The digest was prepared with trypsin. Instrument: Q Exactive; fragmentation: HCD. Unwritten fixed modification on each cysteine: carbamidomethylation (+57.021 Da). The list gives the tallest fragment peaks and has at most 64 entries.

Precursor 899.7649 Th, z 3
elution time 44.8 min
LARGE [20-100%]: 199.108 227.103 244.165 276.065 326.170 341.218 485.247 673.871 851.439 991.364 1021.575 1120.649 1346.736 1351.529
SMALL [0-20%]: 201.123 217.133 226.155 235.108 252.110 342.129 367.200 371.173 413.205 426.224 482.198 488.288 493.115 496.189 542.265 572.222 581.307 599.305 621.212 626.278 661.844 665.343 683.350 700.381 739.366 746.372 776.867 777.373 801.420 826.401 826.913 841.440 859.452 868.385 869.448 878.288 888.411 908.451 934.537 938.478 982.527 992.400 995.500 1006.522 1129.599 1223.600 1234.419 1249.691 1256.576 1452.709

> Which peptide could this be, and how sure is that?
DCGCKPCICTVPEVSSVFIFPPK
Confidence: 0.90

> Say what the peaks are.
- 199.108: int(PE-CO)
- 201.123: int(TV)
- 226.155: y2-H2O
- 227.103: int(PE)
- 244.165: y2
- 276.065: b2
- 326.170: int(VPE)
- 341.218: y3
- 371.173: int(PCI)
- 413.205: int(PEVS)
- 488.288: y4
- 493.115: b4
- 496.189: b8++
- 599.305: int(PEVSSV)
- 621.212: b5
- 673.871: y12++
- 878.288: b7
- 934.537: y8
- 991.364: b8
- 1021.575: y9
- 1120.649: y10
- 1249.691: y11
- 1346.736: y12
- 1351.529: b11